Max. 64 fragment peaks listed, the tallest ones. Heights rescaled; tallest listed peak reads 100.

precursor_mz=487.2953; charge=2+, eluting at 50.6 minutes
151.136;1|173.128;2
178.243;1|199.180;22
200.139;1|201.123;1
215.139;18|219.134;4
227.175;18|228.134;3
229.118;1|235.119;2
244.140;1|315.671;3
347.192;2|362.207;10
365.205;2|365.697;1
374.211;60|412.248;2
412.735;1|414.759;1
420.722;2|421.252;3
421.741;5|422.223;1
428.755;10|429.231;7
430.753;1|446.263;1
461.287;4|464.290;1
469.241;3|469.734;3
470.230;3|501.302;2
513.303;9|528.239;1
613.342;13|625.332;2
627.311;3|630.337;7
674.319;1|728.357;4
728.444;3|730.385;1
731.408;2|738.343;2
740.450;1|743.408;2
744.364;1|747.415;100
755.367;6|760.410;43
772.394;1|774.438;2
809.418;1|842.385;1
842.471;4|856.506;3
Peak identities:
513.303 → y5
747.415 → y7 +PH
374.211 → y7²⁺
430.753 → y8²⁺ +L
227.175 → b2 +LL
461.287 → b4 +PH
728.444 → b7 +PGL
856.506 → b8 +Q
428.755 → b8²⁺
228.134 → y2-H2O
229.118 → y2-NH3
730.385 → y7-NH3
365.697 → y7-NH3²⁺
199.180 → a2
235.119 → PH internal
630.337 → PHPGLQ internal
Interpretation: LLPHPGLQV, probability 0.99
Modified residues: none; Monoisotopic mass: 972.5757 Da; Precursor error: +0.4 ppm; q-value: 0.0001; Source protein: Atlastin-3 (ATL3, Q6DD88); Residues: 264-272; Organism: Homo sapiens; Measured neutral mass: 972.576 Da; Order taken from the database: P3-H4, P5-L7
Likely interfering peptide: SRAGLQFPV, charge 2, m/z 487.77; its peaks: y2 215.139, b2 244.140, y3 362.207, b6 613.342, y7 731.408, b7 760.410

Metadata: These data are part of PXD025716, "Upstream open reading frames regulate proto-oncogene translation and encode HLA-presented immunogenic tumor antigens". The sample is from Homo sapiens. Sample conditions: material: CD34-enriched hematopoietic progenitor cells from mobilized blood; clinical group: benign (no hematological malignancy); extract: HLA class I peptides (W6/32 immunoaffinity); method: nano-LC-MS/MS, Orbitrap Fusion Lumos, CID, positive. Protease digestion: not performed. How were the ions fragmented? By CID.